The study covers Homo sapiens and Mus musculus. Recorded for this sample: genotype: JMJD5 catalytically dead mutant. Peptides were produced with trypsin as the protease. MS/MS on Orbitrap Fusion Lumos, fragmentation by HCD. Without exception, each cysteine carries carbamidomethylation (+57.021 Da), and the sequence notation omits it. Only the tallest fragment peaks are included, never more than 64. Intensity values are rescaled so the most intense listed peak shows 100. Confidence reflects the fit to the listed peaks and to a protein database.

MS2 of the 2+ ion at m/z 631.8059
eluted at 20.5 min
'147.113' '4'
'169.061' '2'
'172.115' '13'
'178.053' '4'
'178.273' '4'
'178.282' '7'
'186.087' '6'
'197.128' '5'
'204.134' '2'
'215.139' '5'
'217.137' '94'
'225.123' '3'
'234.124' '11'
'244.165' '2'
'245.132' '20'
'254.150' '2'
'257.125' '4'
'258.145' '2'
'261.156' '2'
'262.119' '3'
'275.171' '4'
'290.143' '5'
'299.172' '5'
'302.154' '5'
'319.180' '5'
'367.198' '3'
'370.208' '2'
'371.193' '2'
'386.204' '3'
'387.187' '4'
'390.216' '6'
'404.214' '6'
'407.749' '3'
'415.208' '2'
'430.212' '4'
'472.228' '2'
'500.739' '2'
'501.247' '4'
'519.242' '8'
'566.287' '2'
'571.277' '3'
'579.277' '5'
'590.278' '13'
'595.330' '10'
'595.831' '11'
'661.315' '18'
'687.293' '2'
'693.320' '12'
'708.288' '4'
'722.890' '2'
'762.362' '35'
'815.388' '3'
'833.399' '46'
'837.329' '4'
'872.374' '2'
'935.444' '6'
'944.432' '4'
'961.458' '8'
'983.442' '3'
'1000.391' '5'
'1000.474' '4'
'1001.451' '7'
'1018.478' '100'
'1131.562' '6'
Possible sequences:
* MIGQATAADQEK 0.99
Molecular formula: C51H87N15O20S
Theoretical neutral mass: 1261.5973 Da
Error: -0.0 ppm
Explained intensity: 72%
Bond coverage: 10 of 11
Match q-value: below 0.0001
Organism: Homo sapiens
Order not fixed by the main ion series: Q10-E11
Assignments:
'147.113' '4' y1+
'169.061' '2' ?
'172.115' '13' ?
'178.053' '4' ?
'178.273' '4' ?
'178.282' '7' ?
'186.087' '6' internal GQ
'197.128' '5' ?
'204.134' '2' ?
'215.139' '5' ?
'217.137' '94' a2+
'225.123' '3' ?
'234.124' '11' ?
'244.165' '2' ?
'245.132' '20' b2+
'254.150' '2' ?
'257.125' '4' internal GQA
'258.145' '2' y2-H2O+
'261.156' '2' ?
'262.119' '3' ?
'275.171' '4' ?
'290.143' '5' ?
'299.172' '5' internal IGQ
'302.154' '5' b3+
'319.180' '5' ?
'367.198' '3' ?
'370.208' '2' internal IGQA
'371.193' '2' ?
'386.204' '3' y3-H2O+
'387.187' '4' y3-NH3+
'390.216' '6' ?
'404.214' '6' y3+
'407.749' '3' ?
'415.208' '2' ?
'430.212' '4' b4+
'472.228' '2' y9-H2O++
'500.739' '2' y10-H2O++
'501.247' '4' b5+
'519.242' '8' y4+
'566.287' '2' y11++
'571.277' '3' ?
'579.277' '5' ?
'590.278' '13' y5+
'595.330' '10' ?
'595.831' '11' ?
'661.315' '18' y6+
'687.293' '2' ?
'693.320' '12' ?
'708.288' '4' ?
'722.890' '2' ?
'762.362' '35' y7+
'815.388' '3' y8-H2O+
'833.399' '46' y8+
'837.329' '4' ?
'872.374' '2' ?
'935.444' '6' ?
'944.432' '4' y9-NH3+
'961.458' '8' y9+
'983.442' '3' ?
'1000.391' '5' ?
'1000.474' '4' y10-H2O+
'1001.451' '7' y10-NH3+
'1018.478' '100' y10+
'1131.562' '6' y11+